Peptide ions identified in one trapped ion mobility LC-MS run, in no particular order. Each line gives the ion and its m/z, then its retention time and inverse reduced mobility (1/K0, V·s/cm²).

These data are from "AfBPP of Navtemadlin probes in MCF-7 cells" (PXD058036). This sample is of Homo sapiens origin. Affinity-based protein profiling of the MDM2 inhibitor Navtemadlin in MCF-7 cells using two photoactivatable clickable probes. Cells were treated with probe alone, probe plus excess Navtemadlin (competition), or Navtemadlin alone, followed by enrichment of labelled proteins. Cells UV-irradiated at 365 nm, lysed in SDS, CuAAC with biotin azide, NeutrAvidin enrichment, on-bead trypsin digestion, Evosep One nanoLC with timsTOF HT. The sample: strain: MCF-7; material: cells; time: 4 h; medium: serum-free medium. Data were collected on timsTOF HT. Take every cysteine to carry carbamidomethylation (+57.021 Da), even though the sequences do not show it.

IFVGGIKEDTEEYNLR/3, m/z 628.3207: 11.6 min, 1/K0 0.869
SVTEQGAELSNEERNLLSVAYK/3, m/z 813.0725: 15.4 min, 1/K0 0.929
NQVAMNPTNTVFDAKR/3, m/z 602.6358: 20.3 min, 1/K0 0.854
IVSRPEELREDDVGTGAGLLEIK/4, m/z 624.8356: 13.2 min, 1/K0 0.903